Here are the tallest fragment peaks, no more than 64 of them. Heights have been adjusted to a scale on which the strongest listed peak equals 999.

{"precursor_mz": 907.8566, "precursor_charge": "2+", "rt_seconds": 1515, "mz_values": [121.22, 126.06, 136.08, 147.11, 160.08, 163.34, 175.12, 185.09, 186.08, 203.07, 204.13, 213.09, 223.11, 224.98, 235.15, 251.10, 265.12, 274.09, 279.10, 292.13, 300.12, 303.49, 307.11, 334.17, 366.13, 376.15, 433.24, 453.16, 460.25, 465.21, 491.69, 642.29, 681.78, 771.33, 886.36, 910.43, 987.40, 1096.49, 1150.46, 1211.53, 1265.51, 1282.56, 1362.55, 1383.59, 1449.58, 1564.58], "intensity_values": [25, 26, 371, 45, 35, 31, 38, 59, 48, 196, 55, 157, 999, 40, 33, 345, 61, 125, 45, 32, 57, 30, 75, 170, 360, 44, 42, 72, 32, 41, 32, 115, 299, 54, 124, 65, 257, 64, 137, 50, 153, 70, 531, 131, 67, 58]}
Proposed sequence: SYDSPDYTDESC(cam)TFK
Probability correct: 99%
Not ruled out: -
Modified residues: carbamidomethylation on C12 | Calculated mass: 1813.6989 Da | Explained intensity: 77% | Protein match: Interferon alpha/beta receptor 2 (IFNAR2, P48551) | Observed mass: 1813.699 Da
Peaks accounted for: 223.11 a(2) | 1362.55 y(11) | 136.08 Imm-Y | 366.13 b(3) | 251.10 b(2) | 681.78 y(11)^2 | 987.40 y(8) | 203.07 internal-DS | 213.09 internal-PD | 1265.51 y(10) | 1150.46 y(9) | 886.36 y(7) | 642.29 y(5) | 453.16 b(4) | 1449.58 y(12) | 265.12 internal-YT | 185.09 internal-SP | 300.12 internal-DSP | 771.33 y(6) | 147.11 y(1) | 279.10 internal-YD | 376.15 internal-PDY

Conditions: Organism: Homo sapiens. Sample conditions: material: urine; clinical group: healthy; extract: protein fraction (ultrafiltration retentate, digested); fraction: fraction 3-5; method: LC-MS/MS, Q Exactive. The data were collected using HCD fragmentation.